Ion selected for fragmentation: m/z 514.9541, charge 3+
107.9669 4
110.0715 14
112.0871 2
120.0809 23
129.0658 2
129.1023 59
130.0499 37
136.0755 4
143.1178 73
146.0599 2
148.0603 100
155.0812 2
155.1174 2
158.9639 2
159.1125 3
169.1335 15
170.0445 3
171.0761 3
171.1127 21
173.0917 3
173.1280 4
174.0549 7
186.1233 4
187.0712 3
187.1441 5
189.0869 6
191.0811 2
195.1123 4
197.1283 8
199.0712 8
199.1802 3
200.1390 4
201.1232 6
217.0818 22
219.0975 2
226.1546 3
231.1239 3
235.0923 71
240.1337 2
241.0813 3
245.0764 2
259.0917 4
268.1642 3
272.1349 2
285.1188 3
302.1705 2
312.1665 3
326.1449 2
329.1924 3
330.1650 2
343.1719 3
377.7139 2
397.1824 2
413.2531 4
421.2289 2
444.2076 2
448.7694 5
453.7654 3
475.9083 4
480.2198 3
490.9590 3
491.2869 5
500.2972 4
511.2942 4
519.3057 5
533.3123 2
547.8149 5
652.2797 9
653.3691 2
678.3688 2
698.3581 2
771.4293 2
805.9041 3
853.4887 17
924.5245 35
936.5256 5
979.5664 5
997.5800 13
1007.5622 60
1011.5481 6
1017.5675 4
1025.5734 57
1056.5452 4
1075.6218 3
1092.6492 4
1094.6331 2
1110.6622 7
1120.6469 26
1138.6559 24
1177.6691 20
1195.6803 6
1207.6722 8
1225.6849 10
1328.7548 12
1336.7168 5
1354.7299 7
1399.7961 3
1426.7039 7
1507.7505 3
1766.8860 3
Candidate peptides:
#1 AVPVKRGDTVATLSE (confident, 99%)
Formula: C66H115N19O23; Mass error: -0.6 ppm; Cleavages seen: 7 of 14; From protein: Trifunctional purine biosynthetic protein adenosine-3 (GART, P22102); Measured neutral mass: 1541.840 Da
Identified fragments:
imm R-NH3: 112.0871
y1-H2O: 130.0499
a2: 143.1178
y1: 148.0603
internal-AT-H2O: 155.0812
internal-VP-CO: 169.1335
b2: 171.1127
internal-AT: 173.0917
internal-TV-CO: 173.1280
internal-VP: 197.1283
internal-TV: 201.1232
y2-H2O: 217.0818
y2: 235.0923
b3: 268.1642
internal-TLS: 302.1705
y3-H2O: 330.1650
b9-H2O++: 453.7654
b11++: 547.8149
internal-PVKRGD: 653.3691
b9: 924.5245
b11: 1094.6331
b12-H2O: 1177.6691
b12: 1195.6803
y13-H2O: 1354.7299

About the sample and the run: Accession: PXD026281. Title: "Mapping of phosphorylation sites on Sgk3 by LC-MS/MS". Source species: Homo sapiens. Proteins were digested with Glu-C. Data acquired on Q Exactive. Charge deconvolution was applied to those fragments whose charge was readable.